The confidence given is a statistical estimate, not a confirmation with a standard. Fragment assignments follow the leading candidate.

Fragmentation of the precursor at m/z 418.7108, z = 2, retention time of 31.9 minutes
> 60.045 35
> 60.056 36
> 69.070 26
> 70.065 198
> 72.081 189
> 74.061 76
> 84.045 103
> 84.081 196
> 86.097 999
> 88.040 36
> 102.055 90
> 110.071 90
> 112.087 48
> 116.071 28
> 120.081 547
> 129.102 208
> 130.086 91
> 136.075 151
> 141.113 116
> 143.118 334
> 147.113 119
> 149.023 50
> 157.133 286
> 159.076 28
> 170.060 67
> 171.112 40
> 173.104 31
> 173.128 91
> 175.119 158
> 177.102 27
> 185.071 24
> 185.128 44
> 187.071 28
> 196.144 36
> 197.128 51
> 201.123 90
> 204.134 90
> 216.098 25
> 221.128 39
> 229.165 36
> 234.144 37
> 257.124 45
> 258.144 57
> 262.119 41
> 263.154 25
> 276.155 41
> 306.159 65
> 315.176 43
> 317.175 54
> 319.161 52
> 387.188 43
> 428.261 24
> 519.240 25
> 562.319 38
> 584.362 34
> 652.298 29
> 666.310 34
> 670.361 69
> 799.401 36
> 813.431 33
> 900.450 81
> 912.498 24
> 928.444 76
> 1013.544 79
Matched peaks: K-NH3 immonium = 84.08; L/I immonium = 86.10; D immonium = 88.04; F immonium = 120.08; y1-H2O = 129.10; y1-NH3 = 130.09; y1 = 147.11; a2 = 157.13; b2 = 185.13; y2 = 204.13; y3 = 319.16; y6 = 652.30
Hits:
* AIDAFDGK [toss-up]
* GLFNEEK [long shot]
More than one sequence is compatible with the scan.
Measured neutral mass: 835.407 Da

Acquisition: Species of origin: Schistosoma mansoni. Experimental condition: material: male posterior third (back end); time: adult, 45 days after mouse infection; sex: male. Digested with trypsin.